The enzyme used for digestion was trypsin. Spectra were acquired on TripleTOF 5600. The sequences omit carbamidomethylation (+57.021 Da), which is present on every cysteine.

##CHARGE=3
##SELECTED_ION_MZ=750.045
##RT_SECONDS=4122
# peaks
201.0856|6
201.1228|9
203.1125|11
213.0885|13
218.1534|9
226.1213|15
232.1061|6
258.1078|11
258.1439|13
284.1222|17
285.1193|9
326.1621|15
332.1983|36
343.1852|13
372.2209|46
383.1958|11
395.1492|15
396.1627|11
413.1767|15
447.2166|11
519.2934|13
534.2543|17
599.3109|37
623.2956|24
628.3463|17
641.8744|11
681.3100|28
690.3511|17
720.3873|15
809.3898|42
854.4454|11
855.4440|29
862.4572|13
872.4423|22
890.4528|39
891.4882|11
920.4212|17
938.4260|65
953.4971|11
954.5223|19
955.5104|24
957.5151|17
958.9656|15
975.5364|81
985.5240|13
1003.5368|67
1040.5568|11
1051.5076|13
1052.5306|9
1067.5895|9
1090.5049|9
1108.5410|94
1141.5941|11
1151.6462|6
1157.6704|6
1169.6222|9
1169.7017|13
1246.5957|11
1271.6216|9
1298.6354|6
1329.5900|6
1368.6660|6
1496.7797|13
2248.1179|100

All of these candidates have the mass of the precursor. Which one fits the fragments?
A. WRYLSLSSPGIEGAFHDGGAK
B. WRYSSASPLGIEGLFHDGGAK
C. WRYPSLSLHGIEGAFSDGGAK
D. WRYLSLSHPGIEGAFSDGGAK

Result: C, WRYPSLSLHGIEGAFSDGGAK. Matched b and y ions by option: 6 for A, 6 for B, 17 for C and 14 for D.

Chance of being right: 99%
Annotation:
  201.1228 y2-17
  218.1534 y2
  258.1078 internal EGA
  258.1439 y3-17
  326.1621 b2-17
  332.1983 y4
  343.1852 b2
  447.2166 y5
  534.2543 y6
  599.3109 b10^2
  623.2956 y13^2
  681.3100 y7
  720.3873 b12^2
  809.3898 y9
  862.4572 a7
  872.4423 b7-18
  890.4528 b7
  920.4212 y10-18
  938.4260 y10
  958.9656 b17^2
  975.5364 a8
  985.5240 b8-18
  1003.5368 b8
  1051.5076 y11
  1090.5049 y12-18
  1108.5410 y12
  1496.7797 b13
  2248.1179 precursor